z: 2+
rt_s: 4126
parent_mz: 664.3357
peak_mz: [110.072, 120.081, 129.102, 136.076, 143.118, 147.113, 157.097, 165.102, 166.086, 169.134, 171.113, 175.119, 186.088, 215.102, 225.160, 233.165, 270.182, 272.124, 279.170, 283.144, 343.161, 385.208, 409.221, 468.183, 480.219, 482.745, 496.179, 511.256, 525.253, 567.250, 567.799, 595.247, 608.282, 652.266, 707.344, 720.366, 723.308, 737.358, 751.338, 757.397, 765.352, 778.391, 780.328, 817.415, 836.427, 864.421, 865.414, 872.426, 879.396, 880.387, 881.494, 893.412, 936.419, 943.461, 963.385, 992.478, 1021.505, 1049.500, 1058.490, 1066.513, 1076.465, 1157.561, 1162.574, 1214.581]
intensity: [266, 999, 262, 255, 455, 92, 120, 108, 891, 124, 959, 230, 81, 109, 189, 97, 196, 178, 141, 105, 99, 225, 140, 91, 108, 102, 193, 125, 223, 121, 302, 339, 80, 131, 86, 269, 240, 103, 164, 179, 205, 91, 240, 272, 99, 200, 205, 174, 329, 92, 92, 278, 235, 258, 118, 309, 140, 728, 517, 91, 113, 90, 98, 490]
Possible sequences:
#1 IGVDADGHVQGLF (prob. 99%)
PTMs: none
Molecular formula: C59H90N16O19
Bond coverage: 11 of 12
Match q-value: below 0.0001
Source protein: Formate--tetrahydrofolate ligase (fhs1, A1B1M8)
Organism: Paracoccus denitrificans
Precursor neutral mass: 1326.657 Da
Residues whose order the peaks leave open: G7-H8
Fragment annotation: 166.086 -> y1 +F; 279.170 -> y2 +L; 757.397 -> y7; 872.426 -> y8 +D; 943.461 -> y9 +A; 1058.490 -> y10 +D; 1157.561 -> y11 +V; 1214.581 -> y12 +G; 171.113 -> b2 +IG; 270.182 -> b3 +V; 385.208 -> b4 +D; 765.352 -> b8; 864.421 -> b9 +V; 992.478 -> b10 +Q; 1049.500 -> b11 +G; 525.253 -> b11(2+); 1162.574 -> b12 +L; 143.118 -> a2; 737.358 -> a8; 836.427 -> a9; 1021.505 -> a11; 129.102 -> int. GV-CO; 157.097 -> int. GV; 186.088 -> int. QG; 215.102 -> int. VD; 272.124 -> int. GVD; 343.161 -> int. GVDA; 110.072 -> imm(H); 120.081 -> imm(F)

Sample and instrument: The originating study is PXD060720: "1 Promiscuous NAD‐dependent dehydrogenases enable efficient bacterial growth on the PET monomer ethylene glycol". The sample comes from Paracoccus denitrificans SD1. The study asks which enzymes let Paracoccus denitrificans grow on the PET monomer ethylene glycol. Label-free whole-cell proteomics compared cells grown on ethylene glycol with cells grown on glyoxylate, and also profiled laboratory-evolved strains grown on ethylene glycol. Experimental condition: material: cells. Protease used: trypsin. MS2 spectra: HCD, acquired on Orbitrap Exploris 480.